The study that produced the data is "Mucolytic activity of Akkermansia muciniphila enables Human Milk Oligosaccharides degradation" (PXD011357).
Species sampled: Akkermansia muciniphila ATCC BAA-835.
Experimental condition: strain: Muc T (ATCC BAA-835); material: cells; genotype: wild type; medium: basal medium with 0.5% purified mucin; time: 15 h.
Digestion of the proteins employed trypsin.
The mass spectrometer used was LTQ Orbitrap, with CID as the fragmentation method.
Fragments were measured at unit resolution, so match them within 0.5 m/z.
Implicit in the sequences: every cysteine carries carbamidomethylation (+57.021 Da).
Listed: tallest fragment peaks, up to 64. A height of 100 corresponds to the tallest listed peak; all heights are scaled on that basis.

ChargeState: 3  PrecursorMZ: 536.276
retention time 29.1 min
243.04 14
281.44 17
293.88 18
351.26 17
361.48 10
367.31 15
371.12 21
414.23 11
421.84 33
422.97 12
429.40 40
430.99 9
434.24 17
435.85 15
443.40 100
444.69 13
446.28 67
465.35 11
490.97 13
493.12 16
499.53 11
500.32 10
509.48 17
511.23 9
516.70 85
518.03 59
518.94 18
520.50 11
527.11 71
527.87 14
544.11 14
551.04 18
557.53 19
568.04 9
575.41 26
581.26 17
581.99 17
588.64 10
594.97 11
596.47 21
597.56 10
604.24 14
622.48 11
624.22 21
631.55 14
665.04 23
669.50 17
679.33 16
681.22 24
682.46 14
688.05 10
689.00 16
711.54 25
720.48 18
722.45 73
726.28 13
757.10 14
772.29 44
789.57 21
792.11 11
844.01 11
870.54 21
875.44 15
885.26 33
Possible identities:
- DKAVETQLFEEAAR (0.99)
Chemical formula: C69H111N19O25
Matched intensity: 30%
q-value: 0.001
Protein match: ATPase AAA-2 domain protein (Amuc_0059, B2ULB6)
Location: 457-470
Peaks accounted for: 414.23 [b4]; 443.40 [b8(2+)]; 446.28 [y4]; 516.70 [b9(2+)]; 575.41 [y5]; 581.26 [b10(2+)]; 722.45 [y6]; 772.29 [b7]